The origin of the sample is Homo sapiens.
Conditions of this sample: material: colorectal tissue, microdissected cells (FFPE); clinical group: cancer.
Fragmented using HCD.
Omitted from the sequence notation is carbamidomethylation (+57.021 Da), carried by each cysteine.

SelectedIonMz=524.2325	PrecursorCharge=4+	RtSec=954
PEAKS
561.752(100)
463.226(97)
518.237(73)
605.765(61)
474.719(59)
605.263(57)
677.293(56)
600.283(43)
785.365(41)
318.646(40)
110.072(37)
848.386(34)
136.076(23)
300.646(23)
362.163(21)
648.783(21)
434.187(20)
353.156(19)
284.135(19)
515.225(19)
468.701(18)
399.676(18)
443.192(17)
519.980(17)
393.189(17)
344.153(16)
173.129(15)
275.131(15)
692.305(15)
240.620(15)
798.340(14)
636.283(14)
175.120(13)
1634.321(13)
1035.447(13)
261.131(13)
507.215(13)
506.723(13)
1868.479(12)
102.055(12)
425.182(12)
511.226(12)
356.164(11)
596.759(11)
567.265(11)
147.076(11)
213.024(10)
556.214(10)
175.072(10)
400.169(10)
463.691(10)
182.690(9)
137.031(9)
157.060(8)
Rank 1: ERHGSSSGSSSSYGQHGSGSR
P(correct): 99%
Modifications: none | Calculated monoisotopic mass: 2092.8907 Da | Precursor error: +4.9 ppm | Matched intensity: 78% | Precursor neutral mass: 2092.901 Da
Fragment matches: 175.12 (y1 +R), 463.23 (y5), 600.28 (y6 +H), 300.65 (y6^2), 785.37 (y8 +GQ), 393.19 (y8^2), 474.72 (y9^2 +Y), 1035.45 (y10 +S), 518.24 (y10^2), 561.75 (y11^2 +S), 605.26 (y12^2 +S), 648.78 (y13^2 +S), 677.29 (y14^2 +G), 240.62 (b4^2), 567.27 (b5 +S), 284.14 (b5^2), 798.34 (b8 +SSG), 399.68 (b8^2), 443.19 (b9^2 +S), 356.16 (y7-NH3^2), 596.76 (y12-NH3^2), 275.13 (b5-H2O^2), 636.28 (b6-H2O), 318.65 (b6-H2O^2), 362.16 (b7-H2O^2), 434.19 (b9-H2O^2), 102.06 (a1), 519.98 (precursor-NH3^4), 147.08 (internal SS-CO), 157.06 (internal SS-H2O), 175.07 (internal SS), 110.07 (immonium H), 136.08 (immonium Y), 605.77 (y12^2 iso1)